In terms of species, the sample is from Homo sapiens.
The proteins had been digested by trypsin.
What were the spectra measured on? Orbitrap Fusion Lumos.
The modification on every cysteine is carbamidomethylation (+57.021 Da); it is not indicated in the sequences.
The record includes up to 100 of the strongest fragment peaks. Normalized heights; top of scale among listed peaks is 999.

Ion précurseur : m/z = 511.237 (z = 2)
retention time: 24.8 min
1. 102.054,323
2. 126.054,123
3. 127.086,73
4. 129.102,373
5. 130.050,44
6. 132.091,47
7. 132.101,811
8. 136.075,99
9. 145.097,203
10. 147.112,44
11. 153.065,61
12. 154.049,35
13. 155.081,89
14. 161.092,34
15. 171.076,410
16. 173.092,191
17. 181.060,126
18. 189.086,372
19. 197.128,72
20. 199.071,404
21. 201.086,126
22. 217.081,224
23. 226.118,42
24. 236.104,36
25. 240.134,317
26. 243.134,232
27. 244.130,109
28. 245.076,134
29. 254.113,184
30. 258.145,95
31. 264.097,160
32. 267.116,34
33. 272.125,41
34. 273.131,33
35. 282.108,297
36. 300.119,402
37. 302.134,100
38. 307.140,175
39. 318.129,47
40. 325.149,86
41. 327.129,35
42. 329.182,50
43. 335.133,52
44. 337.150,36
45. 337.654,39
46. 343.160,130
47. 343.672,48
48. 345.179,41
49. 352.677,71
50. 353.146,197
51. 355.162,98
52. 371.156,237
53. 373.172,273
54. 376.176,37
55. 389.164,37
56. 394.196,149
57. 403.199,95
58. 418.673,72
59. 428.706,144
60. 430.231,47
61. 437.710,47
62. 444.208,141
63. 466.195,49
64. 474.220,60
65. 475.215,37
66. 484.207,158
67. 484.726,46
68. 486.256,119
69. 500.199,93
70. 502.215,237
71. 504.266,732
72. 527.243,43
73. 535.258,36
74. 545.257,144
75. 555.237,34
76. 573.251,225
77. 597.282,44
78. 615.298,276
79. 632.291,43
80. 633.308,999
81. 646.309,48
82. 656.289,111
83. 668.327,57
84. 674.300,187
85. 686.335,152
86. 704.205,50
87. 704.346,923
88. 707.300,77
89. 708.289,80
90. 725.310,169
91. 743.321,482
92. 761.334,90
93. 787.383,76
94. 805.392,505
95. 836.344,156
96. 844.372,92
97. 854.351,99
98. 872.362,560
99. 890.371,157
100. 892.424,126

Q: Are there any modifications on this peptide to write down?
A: No, nothing to report.

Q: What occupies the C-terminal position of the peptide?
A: That is leucine or isoleucine (L/I).

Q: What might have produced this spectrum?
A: ESTAEKDEL
ID confidence: very high, 99%

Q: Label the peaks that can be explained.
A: 102.054 a1, 132.101 y1, 145.097 int. TA-CO, 155.081 int. TA-H2O, 173.092 int. TA, 189.086 a2, 199.071 b2-H2O, 201.086 int. AE, 217.081 b2, 240.134 int. EK-H2O, 243.134 y2-H2O, 244.130 int. KD, 245.076 int. DE, 258.145 int. EK, 300.119 b3-H2O, 302.134 int. TAE, 318.129 b3, 329.182 int. AEK, 343.672 y6-H2O^2+, 352.677 y6^2+, 355.162 int. EKD-H2O, 371.156 b4-H2O, 373.172 int. EKD, 389.164 b4, 394.196 y7-H2O^2+, 403.199 y7^2+, 430.231 int. TAEK, 437.710 y8-H2O^2+, 444.208 int. AEKD, 486.256 y4-H2O, 500.199 b5-H2O, 502.215 int. EKDE, 504.266 y4, 615.298 y5-H2O, 633.308 y5, 646.309 b6, 686.335 y6-H2O, 704.346 y6, 743.321 b7-H2O, 761.334 b7, 787.383 y7-H2O, 805.392 y7, 872.362 b8-H2O, 890.371 b8, 892.424 y8

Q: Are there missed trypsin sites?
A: 1, C-terminal to K6.

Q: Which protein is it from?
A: Putative endoplasmin-like protein (HSP90B2P, Q58FF3), residues 391 to 399 (shared; other genes: 1).

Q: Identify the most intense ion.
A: The peak at m/z 633.308 is y5: the last 5 residues (EKDEL), charge 1+.

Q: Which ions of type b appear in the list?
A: b2, b3, b4, b6, b7 and b8.